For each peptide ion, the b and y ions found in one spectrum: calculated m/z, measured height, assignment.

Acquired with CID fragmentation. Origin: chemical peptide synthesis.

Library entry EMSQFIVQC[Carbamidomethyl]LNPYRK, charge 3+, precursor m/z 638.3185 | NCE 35
261.090 <11> (b2); 282.169 <27> (y4^2); 303.214 <2> (y2); 339.190 <37> (y5^2); 348.122 <3> (b3)
395.732 <13> (y6^2); 466.277 <5> (y3); 475.747 <70> (y7^2); 476.181 <14> (b4); 539.777 <326> (y8^2)
563.330 <13> (y4); 589.311 <787> (y9^2); 623.249 <10> (b5); 645.853 <550> (y10^2); 677.373 <7> (y5)
719.387 <1000> (y11^2); 736.333 <7> (b6); 783.417 <108> (y12^2); 790.457 <1> (y6); 826.932 <407> (y13^2)
835.402 <3> (b7); 883.921 <3> (b14^2); 892.453 <6> (y14^2); 950.488 <8> (y7); 963.460 <1> (b8)
1078.546 <4> (y8); 1177.615 <1> (y9)

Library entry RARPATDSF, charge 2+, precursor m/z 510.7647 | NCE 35
166.086 <12> (y1); 228.146 <4> (b2); 241.153 <2> (b4^2); 253.118 <16> (y2); 276.672 <6> (b5^2)
327.196 <18> (b6^2); 368.145 <7> (y3); 384.709 <1000> (b7^2); 397.196 <4> (y7^2); 428.225 <74> (b8^2)
469.193 <3> (y4); 481.299 <9> (b4); 540.230 <1> (y5); 552.336 <1> (b5); 637.283 <48> (y6)
653.384 <1> (b6); 768.411 <1> (b7); 793.384 <4> (y7); 855.443 <1> (b8); 864.421 <14> (y8)

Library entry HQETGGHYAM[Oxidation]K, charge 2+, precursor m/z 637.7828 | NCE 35
266.125 <419> (b2); 294.148 <103> (y2); 361.668 <20> (y6^2); 365.185 <133> (y3); 374.162 <30> (b7^2)
395.167 <81> (b3); 455.694 <37> (b8^2); 491.212 <133> (b9^2); 496.215 <59> (b4); 528.249 <495> (y4)
553.237 <62> (b5); 564.730 <890> (b10^2); 569.253 <610> (y10^2); 610.258 <137> (b6); 665.308 <90> (y5)
722.329 <71> (y6); 747.317 <273> (b7); 779.350 <129> (y7); 880.398 <297> (y8); 910.380 <271> (b8)
981.417 <307> (b9); 1009.441 <1000> (y9); 1128.453 <33> (b10); 1137.499 <160> (y10)

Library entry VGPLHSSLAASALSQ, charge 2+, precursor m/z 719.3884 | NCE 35
234.108 <273> (y2); 254.150 <11> (b3); 347.193 <126> (y3); 367.234 <12> (b4); 396.224 <8> (b8^2)
418.230 <99> (y4); 431.743 <11> (b9^2); 467.261 <30> (b10^2); 504.293 <69> (b5); 505.262 <245> (y5)
510.777 <62> (b11^2); 536.275 <46> (y11^2); 546.296 <215> (b12^2); 576.299 <193> (y6); 591.325 <49> (b6)
592.817 <24> (y12^2); 602.838 <342> (b13^2); 641.344 <154> (y13^2); 646.354 <631> (b14^2); 647.336 <171> (y7)
669.854 <16> (y14^2); 678.357 <57> (b7); 760.420 <38> (y8); 791.441 <296> (b8); 847.452 <18> (y9)
862.478 <442> (b9); 933.515 <712> (b10); 934.484 <348> (y10); 1020.547 <310> (b11); 1071.543 <45> (y11)
1091.584 <420> (b12); 1184.627 <2> (y12); 1204.668 <1000> (b13); 1281.680 <2> (y13); 1291.700 <333> (b14)

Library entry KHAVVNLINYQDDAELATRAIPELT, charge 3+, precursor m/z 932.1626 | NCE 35
362.192 <2> (y3); 400.237 <1> (y7^2); 436.267 <1> (b4); 438.277 <1> (b8^2); 459.245 <313> (y4)
486.280 <1> (y9^2); 495.298 <1> (b9^2); 535.335 <1> (b5); 542.822 <1> (y10^2); 572.329 <16> (y5)
607.343 <1> (y11^2); 640.859 <1> (b11^2); 643.366 <2> (y6); 649.378 <1> (b6); 698.373 <1> (b12^2)
700.375 <1> (y13^2); 755.886 <3> (b13^2); 757.888 <1> (y14^2); 762.462 <2> (b7); 791.405 <4> (b14^2)
799.467 <6> (y7); 855.926 <9> (b15^2); 875.546 <2> (b8); 900.515 <10> (y8); 903.449 <6> (y16^2)
912.468 <15> (b16^2); 971.552 <3> (y9); 989.589 <2> (b9); 998.510 <4> (b18^2); 1073.555 <1> (y19^2)
1076.561 <33> (b19^2); 1084.636 <2> (y10); 1112.079 <92> (b20^2); 1130.576 <1> (y20^2); 1152.652 <1> (b10)
1168.621 <1000> (b21^2); 1180.111 <1> (y21^2); 1213.679 <1> (y11); 1217.148 <5> (b22^2); 1280.711 <1> (b11)
1281.669 <26> (b23^2); 1284.716 <1> (y12); 1333.693 <1> (y24^2); 1338.211 <2> (b24^2); 1395.738 <1> (b12)
1399.743 <1> (y13); 1510.765 <1> (b13); 1514.770 <1> (y14); 1710.845 <1> (b15); 1805.892 <1> (y16)

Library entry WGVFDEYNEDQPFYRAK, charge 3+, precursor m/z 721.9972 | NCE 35
218.150 <2> (y2); 244.108 <75> (b2); 269.161 <3> (y4^2); 343.176 <69> (b3); 374.251 <20> (y3)
391.221 <79> (y6^2); 455.251 <65> (y7^2); 490.245 <14> (b4); 512.764 <27> (y8^2); 537.314 <13> (y4)
577.285 <36> (y9^2); 605.272 <23> (b5); 634.307 <103> (y10^2); 684.383 <13> (y5); 715.839 <216> (y11^2)
734.314 <6> (b6); 780.360 <325> (y12^2); 781.436 <108> (y6); 837.873 <244> (y13^2); 897.378 <5> (b7)
909.494 <44> (y7); 911.408 <1000> (y14^2); 960.942 <337> (y15^2); 989.453 <363> (y16^2); 1009.439 <34> (b16^2)
1011.421 <3> (b8); 1024.521 <11> (y8); 1140.463 <3> (b9); 1255.490 <29> (b10); 1267.607 <1> (y10)
1383.549 <3> (b11); 1480.602 <1> (b12); 1559.713 <1> (y12)

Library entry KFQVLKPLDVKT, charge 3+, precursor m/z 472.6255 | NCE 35
138.589 <1> (b2^2); 174.118 <1> (y3^2); 202.618 <1> (b3^2); 231.632 <43> (y4^2); 248.160 <54> (y2)
252.152 <4> (b4^2); 276.171 <89> (b2); 288.174 <2> (y5^2); 308.694 <5> (b5^2); 347.229 <646> (y3)
400.747 <23> (y7^2); 404.229 <59> (b3); 421.268 <24> (b7^2); 457.289 <25> (y8^2); 462.256 <49> (y4)
477.810 <27> (b8^2); 503.298 <139> (b4); 506.824 <40> (y9^2); 535.324 <1000> (b9^2); 570.853 <105> (y10^2)
575.340 <55> (y5); 584.858 <246> (b10^2); 616.382 <556> (b5); 644.387 <481> (y11^2); 648.906 <593> (b11^2)
672.393 <364> (y6); 744.477 <240> (b6); 800.488 <27> (y7); 841.529 <4> (b7); 913.572 <18> (y8)
954.614 <8> (b8); 1012.640 <16> (y9); 1069.641 <16> (b9); 1140.699 <1> (y10); 1168.709 <35> (b10)

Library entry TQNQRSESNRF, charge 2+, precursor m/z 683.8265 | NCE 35
230.114 <131> (b2); 322.187 <40> (y2); 344.156 <10> (b3); 358.178 <29> (b6^2); 436.230 <72> (y3)
466.215 <23> (b8^2); 472.215 <23> (b4); 512.252 <72> (y8^2); 523.237 <620> (b9^2); 523.262 <620> (y4)
601.287 <1000> (b10^2); 628.316 <198> (b5); 652.305 <126> (y5); 715.348 <27> (b6); 739.337 <311> (y6)
844.391 <521> (b7); 895.438 <11> (y7); 931.423 <49> (b8); 1045.466 <105> (b9); 1137.540 <5> (y9)

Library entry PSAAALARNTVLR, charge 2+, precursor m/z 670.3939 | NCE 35
256.129 <136> (b3); 288.203 <101> (y2); 327.166 <209> (b4); 379.735 <12> (y6^2); 387.271 <103> (y3)
398.203 <217> (b5); 415.254 <46> (y7^2); 426.738 <55> (b9^2); 477.262 <118> (b10^2); 488.319 <165> (y4)
507.314 <43> (y9^2); 511.287 <205> (b6); 526.796 <34> (b11^2); 578.352 <224> (y11^2); 582.325 <127> (b7)
583.338 <131> (b12^2); 602.362 <338> (y5); 621.867 <83> (y12^2); 738.426 <186> (b8); 758.463 <40> (y6)
829.500 <79> (y7); 852.469 <99> (b9); 942.584 <33> (y8); 953.516 <143> (b10); 1013.621 <38> (y9)
1052.585 <331> (b11); 1084.659 <25> (y10); 1155.696 <8> (y11); 1165.669 <1000> (b12); 1242.728 <6> (y12)